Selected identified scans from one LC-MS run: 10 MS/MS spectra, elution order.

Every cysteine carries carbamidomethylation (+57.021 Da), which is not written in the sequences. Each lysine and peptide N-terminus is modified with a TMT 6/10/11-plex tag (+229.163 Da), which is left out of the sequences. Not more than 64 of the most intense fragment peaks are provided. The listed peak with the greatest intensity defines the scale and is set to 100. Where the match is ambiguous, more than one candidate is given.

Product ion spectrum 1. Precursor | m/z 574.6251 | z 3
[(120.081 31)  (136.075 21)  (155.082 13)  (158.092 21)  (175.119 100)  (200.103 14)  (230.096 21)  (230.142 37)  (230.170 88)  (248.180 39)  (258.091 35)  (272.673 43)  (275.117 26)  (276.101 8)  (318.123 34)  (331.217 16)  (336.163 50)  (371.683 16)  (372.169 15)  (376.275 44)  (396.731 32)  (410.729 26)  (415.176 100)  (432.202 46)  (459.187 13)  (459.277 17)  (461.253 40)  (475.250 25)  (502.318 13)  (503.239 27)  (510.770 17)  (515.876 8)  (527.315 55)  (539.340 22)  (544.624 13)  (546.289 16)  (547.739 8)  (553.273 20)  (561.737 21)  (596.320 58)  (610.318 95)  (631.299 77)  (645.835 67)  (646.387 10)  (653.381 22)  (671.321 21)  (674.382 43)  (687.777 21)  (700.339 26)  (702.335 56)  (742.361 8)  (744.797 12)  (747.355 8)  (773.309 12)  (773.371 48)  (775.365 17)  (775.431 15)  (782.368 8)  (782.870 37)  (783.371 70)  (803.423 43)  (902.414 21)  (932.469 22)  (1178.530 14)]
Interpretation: TGRFEEAAGAAPCR (near certain)
Bonds covered: 9 of 13
Protein match: Transducin beta-like protein 2 (TBL2, Q9Y4P3)
Ions assigned:
| m/z | ion |
|---|---|
| 175.119 | y1 |
| 415.176 | y3-NH3 |
| 610.318 | b10(2+) |
| 230.170 | cleaved tag |
| 631.299 | y6 |
| 645.835 | b11(2+) |
| 702.335 | y7 |
| 527.315 | b3-NH3 |
| 773.371 | y8 |
| 432.202 | y3 |
| 803.423 | b5-NH3 |
| 674.382 | b4-NH3 |
| 272.673 | b3(2+) |
| 258.091 | int. PC |
| 318.123 | y2-NH3 |
| 120.081 | F immonium |
| 503.239 | y4 |
| 410.729 | b5(2+) |
| 475.250 | b6(2+) |
| 932.469 | b6-NH3 |
| 158.092 | y1-NH3 |
| 902.414 | y9 |
| 230.096 | int. PC-CO |
| 510.770 | b7(2+) |
| 546.289 | b8(2+) |
| 331.217 | b1 |
| 200.103 | int. AAG |
| 1178.530 | y11 |

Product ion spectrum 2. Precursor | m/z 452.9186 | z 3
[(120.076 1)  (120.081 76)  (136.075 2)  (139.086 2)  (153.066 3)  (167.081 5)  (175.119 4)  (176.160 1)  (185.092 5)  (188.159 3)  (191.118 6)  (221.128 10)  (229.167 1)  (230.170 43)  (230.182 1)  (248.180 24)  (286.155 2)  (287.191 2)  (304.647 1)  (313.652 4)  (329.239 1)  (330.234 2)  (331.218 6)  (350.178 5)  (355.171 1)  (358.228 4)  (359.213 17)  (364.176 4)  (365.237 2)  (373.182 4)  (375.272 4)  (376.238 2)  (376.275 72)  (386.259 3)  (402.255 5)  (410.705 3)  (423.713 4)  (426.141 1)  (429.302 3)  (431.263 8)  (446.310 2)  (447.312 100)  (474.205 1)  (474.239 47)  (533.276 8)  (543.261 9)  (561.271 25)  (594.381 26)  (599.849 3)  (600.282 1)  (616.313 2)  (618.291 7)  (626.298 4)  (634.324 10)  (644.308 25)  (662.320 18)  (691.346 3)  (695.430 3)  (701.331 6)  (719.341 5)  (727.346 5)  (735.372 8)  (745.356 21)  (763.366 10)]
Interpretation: EDSTTFAK (near certain)
Bonds covered: 7 of 7
Protein match: LIM domain only protein 7 (LMO7, Q8WWI1)
Ions assigned:
| m/z | ion |
|---|---|
| 447.312 | y2 |
| 120.081 | F immonium |
| 376.275 | y1 |
| 474.239 | b2 |
| 230.170 | cleaved tag |
| 594.381 | y3 |
| 561.271 | b3 |
| 644.308 | b4-H2O |
| 745.356 | b5-H2O |
| 662.320 | b4 |
| 359.213 | b1 |
| 634.324 | a4 |
| 763.366 | b5 |
| 543.261 | b3-H2O |
| 735.372 | a5 |
| 533.276 | a3 |
| 331.218 | a1 |
| 695.430 | y4 |
| 429.302 | y2-H2O |

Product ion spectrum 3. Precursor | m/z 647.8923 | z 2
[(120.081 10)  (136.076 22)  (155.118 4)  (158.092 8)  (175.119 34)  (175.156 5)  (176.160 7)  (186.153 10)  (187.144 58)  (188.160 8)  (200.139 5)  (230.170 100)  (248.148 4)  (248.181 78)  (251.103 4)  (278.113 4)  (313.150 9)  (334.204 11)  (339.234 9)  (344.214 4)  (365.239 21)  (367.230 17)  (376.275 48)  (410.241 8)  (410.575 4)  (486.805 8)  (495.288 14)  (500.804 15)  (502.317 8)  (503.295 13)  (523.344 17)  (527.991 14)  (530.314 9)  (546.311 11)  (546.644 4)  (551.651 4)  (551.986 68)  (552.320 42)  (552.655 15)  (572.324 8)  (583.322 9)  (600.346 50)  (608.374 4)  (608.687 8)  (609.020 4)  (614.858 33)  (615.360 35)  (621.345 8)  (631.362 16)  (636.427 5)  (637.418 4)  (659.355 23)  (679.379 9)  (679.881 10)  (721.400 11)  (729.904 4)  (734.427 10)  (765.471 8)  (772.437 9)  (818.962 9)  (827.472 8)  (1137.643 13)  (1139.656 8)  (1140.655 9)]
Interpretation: SNVEIFK (very likely)
Bonds covered: 4 of 6
Protein match: Protein SDA1 homolog (SDAD1, Q9NVU7)
Ions assigned:
| m/z | ion |
|---|---|
| 230.170 | cleaved tag |
| 376.275 | y1 |
| 659.355 | b4 |
| 523.344 | y2 |
| 631.362 | a4 |
| 120.081 | F immonium |
| 530.314 | b3 |
| 772.437 | b5 |
| 765.471 | y4 |
| 502.317 | a3 |
| 636.427 | y3 |

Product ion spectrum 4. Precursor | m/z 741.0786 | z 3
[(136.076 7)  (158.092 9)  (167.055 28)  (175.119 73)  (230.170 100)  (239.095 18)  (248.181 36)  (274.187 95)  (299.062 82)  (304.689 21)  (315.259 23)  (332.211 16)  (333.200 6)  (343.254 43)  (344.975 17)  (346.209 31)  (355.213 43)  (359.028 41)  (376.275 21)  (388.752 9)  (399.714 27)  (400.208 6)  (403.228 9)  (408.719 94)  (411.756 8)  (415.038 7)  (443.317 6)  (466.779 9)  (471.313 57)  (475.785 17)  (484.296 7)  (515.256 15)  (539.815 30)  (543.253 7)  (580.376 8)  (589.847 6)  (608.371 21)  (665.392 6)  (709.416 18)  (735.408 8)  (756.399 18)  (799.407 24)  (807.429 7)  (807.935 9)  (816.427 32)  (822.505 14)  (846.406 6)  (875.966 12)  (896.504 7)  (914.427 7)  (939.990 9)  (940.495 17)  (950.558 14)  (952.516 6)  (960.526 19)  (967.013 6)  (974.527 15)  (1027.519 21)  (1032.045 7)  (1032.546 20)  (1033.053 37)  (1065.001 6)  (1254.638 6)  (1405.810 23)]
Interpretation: LQHTLQQVLDQREEVR (near certain)
Bonds covered: 11 of 15
Protein match: DNA fragmentation factor subunit alpha (DFFA, O00273)
Ions assigned:
| m/z | ion |
|---|---|
| 230.170 | cleaved tag |
| 274.187 | y2 |
| 408.719 | y6(2+) |
| 175.119 | y1 |
| 471.313 | b2 |
| 343.254 | b1 |
| 355.213 | b4(2+) |
| 816.427 | y6 |
| 346.209 | b4-H2O(2+) |
| 539.815 | b7(2+) |
| 399.714 | y6-H2O(2+) |
| 799.407 | y6-NH3 |
| 315.259 | a1 |
| 1405.810 | b10 |
| 1027.519 | y8-NH3 |
| 608.371 | b3 |
| 304.689 | b3(2+) |
| 709.416 | b4 |
| 940.495 | y15(2+)+i |
| 475.785 | b6(2+) |
| 974.527 | b14(2+) |
| 822.505 | b5 |
| 950.558 | b6 |
| 875.966 | y14(2+) |
| 403.228 | y3 |
| 939.990 | y15(2+) |
| 807.935 | y13(2+)+i |
| 158.092 | y1-NH3 |
| 466.779 | b6-H2O(2+) |
| 411.756 | b5(2+) |
| 580.376 | a3 |
| 735.408 | prec-NH3(3+) |
| 807.429 | y13(2+) |
| 543.253 | int. QREE |
| 914.427 | y7-NH3 |
| 443.317 | a2 |
| 400.208 | y6-NH3(2+) |
| 1254.638 | y10-NH3 |

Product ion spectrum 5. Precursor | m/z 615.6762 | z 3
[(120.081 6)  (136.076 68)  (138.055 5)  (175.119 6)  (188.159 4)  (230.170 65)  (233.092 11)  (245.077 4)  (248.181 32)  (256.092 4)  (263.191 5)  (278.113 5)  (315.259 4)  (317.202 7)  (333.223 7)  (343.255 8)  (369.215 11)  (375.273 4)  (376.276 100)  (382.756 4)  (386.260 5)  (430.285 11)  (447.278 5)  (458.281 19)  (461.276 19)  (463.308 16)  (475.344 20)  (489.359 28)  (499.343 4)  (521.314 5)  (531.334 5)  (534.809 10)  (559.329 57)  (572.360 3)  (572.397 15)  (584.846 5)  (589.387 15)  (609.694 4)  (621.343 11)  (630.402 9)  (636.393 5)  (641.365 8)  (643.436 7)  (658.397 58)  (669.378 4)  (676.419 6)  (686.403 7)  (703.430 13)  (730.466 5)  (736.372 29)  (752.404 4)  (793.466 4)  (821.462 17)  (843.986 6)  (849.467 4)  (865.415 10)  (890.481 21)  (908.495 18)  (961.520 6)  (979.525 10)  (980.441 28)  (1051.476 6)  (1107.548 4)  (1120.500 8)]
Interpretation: SIEVYSAYNNVK (near certain)
Bonds covered: 11 of 11
Protein match: ATPase WRNIP1 (WRNIP1, Q96S55)
Ions assigned:
| m/z | ion |
|---|---|
| 376.276 | y1 |
| 136.076 | Y immonium |
| 230.170 | cleaved tag |
| 658.397 | b4 |
| 559.329 | b3 |
| 890.481 | b6-H2O |
| 475.344 | y2 |
| 908.495 | b6 |
| 821.462 | b5 |
| 589.387 | y3 |
| 703.430 | y4 |
| 430.285 | b2 |
| 979.525 | b7 |
| 630.402 | a4 |
| 686.403 | y4-NH3 |
| 317.202 | b1 |
| 961.520 | b7-H2O |
| 531.334 | a3 |
| 278.113 | int. YN |
| 793.466 | a5 |
| 849.467 | y5-NH3 |
| 572.360 | y3-NH3 |

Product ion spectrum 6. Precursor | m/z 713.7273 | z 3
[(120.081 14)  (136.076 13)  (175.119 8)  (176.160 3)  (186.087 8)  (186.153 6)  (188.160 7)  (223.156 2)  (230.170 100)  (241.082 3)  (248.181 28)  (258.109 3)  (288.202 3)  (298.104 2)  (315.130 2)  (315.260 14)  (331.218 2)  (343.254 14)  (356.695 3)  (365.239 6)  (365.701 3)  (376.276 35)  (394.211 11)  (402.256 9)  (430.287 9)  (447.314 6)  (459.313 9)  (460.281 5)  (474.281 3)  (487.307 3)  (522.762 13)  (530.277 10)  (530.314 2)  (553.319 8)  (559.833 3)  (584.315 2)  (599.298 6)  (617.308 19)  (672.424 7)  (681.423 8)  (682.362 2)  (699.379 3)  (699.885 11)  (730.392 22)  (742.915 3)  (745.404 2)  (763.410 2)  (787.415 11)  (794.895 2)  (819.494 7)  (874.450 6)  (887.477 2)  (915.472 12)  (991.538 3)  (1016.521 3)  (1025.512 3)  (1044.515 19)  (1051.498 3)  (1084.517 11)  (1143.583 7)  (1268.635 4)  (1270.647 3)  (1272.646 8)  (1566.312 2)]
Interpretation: GQDSLGQEVLFNVM(ox)K (very likely)
Bonds covered: 8 of 14
Protein match: EVI5-like protein (EVI5L, Q96CN4)
Ions assigned:
| m/z | ion |
|---|---|
| 230.170 | cleaved tag |
| 376.276 | y1 |
| 730.392 | b5 |
| 617.308 | b4 |
| 1044.515 | b8 |
| 120.081 | F immonium |
| 915.472 | b7 |
| 787.415 | b6 |
| 530.277 | b3 |
| 459.313 | y2-CH4SO |
| 1143.583 | b9 |
| 672.424 | y4-CH4SO |
| 819.494 | y5-CH4SO |
| 599.298 | b4-H2O |
| 1016.521 | a8 |
| 315.130 | int. GQE |
| 887.477 | a7 |

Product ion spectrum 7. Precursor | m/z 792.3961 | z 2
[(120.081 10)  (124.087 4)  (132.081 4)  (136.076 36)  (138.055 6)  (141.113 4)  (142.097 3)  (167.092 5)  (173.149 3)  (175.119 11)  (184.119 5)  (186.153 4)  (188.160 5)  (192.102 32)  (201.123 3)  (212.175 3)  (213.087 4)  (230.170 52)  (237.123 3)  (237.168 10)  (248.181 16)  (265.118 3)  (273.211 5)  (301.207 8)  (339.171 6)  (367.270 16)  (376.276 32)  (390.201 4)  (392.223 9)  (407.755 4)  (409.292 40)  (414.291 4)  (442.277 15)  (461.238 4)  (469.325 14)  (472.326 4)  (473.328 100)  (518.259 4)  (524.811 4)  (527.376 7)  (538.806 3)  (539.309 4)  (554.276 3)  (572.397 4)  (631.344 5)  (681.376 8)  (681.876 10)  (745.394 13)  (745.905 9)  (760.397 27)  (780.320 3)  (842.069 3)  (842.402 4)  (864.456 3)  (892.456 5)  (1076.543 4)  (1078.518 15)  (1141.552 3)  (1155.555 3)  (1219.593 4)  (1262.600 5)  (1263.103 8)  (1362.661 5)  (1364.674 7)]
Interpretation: ACGLNFADLM(ox)AR (very likely)
Bonds covered: 7 of 11
Protein match: Synaptic vesicle membrane protein VAT-1 homolog (VAT1, Q99536)
Ions assigned:
| m/z | ion |
|---|---|
| 230.170 | cleaved tag |
| 760.397 | prec-CH4SO(2+) |
| 442.277 | y4-CH4SO |
| 1078.518 | b8 |
| 175.119 | y1 |
| 120.081 | F immonium |
| 301.207 | b1 |
| 631.344 | b4 |
| 273.211 | a1 |
| 892.456 | b6 |
| 461.238 | b2 |
| 518.259 | b3 |
| 1219.593 | y11-CH4SO |
| 864.456 | a6 |

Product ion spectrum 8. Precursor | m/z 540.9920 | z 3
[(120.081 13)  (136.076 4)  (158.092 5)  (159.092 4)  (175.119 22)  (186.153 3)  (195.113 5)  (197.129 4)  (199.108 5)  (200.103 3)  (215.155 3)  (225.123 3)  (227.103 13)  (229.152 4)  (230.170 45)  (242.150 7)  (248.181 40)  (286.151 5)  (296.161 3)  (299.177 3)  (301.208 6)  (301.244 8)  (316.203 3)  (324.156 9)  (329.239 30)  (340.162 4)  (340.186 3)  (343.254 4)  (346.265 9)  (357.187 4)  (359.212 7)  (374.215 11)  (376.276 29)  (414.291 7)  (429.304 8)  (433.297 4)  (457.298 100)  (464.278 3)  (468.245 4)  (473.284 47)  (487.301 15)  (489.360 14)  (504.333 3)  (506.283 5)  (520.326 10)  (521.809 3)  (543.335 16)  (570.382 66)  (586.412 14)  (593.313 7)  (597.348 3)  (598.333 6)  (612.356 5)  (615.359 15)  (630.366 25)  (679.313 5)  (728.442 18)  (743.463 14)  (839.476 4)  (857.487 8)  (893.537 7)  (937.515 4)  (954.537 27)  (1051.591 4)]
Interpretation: VQLPPEIQLAQR (near certain)
Bonds covered: 10 of 11
Protein match: Ribosomal RNA processing protein 1 homolog A (RRP1, P56182)
Ions assigned:
| m/z | ion |
|---|---|
| 457.298 | b2 |
| 570.382 | b3 |
| 230.170 | cleaved tag |
| 329.239 | b1 |
| 954.537 | y8 |
| 175.119 | y1 |
| 728.442 | y6 |
| 615.359 | y5 |
| 487.301 | y4 |
| 227.103 | int. PE |
| 374.215 | y3 |
| 324.156 | int. PPE |
| 857.487 | y7 |
| 429.304 | a2 |
| 301.244 | a1 |
| 893.537 | b6 |
| 242.150 | int. QL |
| 598.333 | y5-NH3 |
| 195.113 | int. PP |
| 199.108 | int. PE-CO |
| 158.092 | y1-NH3 |
| 286.151 | y2-NH3 |
| 468.245 | int. PEIQ |
| 839.476 | y7-H2O |
| 1051.591 | y9 |
| 937.515 | y8-NH3 |
| 357.187 | y3-NH3 |
| 200.103 | int. AQ |
| 340.186 | int. PEI |

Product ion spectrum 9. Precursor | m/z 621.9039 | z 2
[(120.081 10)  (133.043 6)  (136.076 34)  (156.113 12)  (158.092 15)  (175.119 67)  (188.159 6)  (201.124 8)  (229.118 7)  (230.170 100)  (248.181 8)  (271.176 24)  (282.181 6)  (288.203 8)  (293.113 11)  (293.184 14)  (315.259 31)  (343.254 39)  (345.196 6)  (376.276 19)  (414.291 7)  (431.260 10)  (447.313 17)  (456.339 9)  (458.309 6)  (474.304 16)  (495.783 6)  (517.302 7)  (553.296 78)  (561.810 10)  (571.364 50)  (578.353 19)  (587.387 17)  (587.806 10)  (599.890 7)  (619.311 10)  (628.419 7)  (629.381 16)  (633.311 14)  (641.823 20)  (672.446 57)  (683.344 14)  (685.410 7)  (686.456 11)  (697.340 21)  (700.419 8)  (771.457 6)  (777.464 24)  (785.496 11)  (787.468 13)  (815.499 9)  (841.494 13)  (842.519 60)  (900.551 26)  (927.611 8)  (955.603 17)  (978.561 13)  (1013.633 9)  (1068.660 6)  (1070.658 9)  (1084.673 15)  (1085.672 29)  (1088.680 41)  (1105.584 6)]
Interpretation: ILDTLGLLR (near certain)
Bonds covered: 7 of 8
Protein match: Kanadaptin (SLC4A1AP, Q9BWU0)
Ions assigned:
| m/z | ion |
|---|---|
| 230.170 | cleaved tag |
| 175.119 | y1 |
| 842.519 | b6 |
| 672.446 | y6 |
| 571.364 | b3 |
| 343.254 | b1 |
| 315.259 | a1 |
| 900.551 | y8 |
| 271.176 | y2-NH3 |
| 955.603 | b7 |
| 158.092 | y1-NH3 |
| 787.468 | y7 |
| 785.496 | b5 |
| 456.339 | b2 |
| 288.203 | y2 |
| 927.611 | a7 |
| 458.309 | y4 |
Probably co-isolated: DRFQLTDCQIYEVLSVIR, charge 4, m/z 621.83; its peaks: y4 474.304, y5 587.387, y6 686.456, y7 815.499, y8 978.561, b7 1105.584

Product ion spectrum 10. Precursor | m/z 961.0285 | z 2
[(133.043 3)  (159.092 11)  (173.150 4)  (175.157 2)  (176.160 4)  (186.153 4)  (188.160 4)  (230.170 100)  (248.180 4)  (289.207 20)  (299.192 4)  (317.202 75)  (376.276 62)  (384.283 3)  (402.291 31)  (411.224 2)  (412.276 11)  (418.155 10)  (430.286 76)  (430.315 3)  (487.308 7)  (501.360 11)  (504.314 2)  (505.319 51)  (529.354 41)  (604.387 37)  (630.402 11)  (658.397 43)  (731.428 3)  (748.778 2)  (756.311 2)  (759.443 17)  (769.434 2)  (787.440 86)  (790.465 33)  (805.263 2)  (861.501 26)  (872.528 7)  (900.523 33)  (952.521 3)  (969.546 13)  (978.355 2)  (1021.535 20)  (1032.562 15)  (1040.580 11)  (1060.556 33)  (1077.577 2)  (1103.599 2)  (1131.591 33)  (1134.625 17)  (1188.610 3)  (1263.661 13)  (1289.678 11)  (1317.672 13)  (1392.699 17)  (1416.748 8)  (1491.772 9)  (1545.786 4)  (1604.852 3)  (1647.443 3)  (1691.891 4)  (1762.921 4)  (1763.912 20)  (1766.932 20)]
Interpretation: SIVEELCAWVEK (near certain)
Bonds covered: 11 of 11
Protein match: E3 ubiquitin-protein ligase RNF213 (RNF213, Q63HN8)
Ions assigned:
| m/z | ion |
|---|---|
| 230.170 | cleaved tag |
| 787.440 | b5 |
| 430.286 | b2 |
| 317.202 | b1 |
| 376.276 | y1 |
| 505.319 | y2 |
| 658.397 | b4 |
| 529.354 | b3 |
| 604.387 | y3 |
| 900.523 | b6 |
| 1060.556 | b7 |
| 790.465 | y4 |
| 1131.591 | b8 |
| 402.291 | a2 |
| 861.501 | y5 |
| 289.207 | a1 |
| 1021.535 | y6 |
| 1134.625 | y7 |
| 759.443 | a5 |
| 1392.699 | y9 |
| 1032.562 | a7 |
| 1263.661 | y8 |
| 1317.672 | b9 |
| 630.402 | a4 |
| 1289.678 | a9 |
| 159.092 | W immonium |
| 412.276 | b2-H2O |
| 501.360 | a3 |
| 418.155 | int. CAW |
| 1491.772 | y10 |
| 1416.748 | b10 |
| 487.308 | y2-H2O |
| 872.528 | a6 |
| 1545.786 | b11 |
| 952.521 | prec-NH3(2+) |
| 1604.852 | y11 |
| 133.043 | C(cam) immonium |
| 1103.599 | a8 |
| 769.434 | b5-H2O |

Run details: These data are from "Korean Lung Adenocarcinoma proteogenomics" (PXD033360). Sample origin: Homo sapiens. Conditions of this sample: material: lung tissue; clinical group: never-smoker lung adenocarcinoma without EGFR or ALK alteration; extract: tryptic peptides, high-pH reversed-phase fraction, global proteome; fraction: 3. enzyme=trypsin. The fragmentation method was HCD, and the measurements were made on Q Exactive.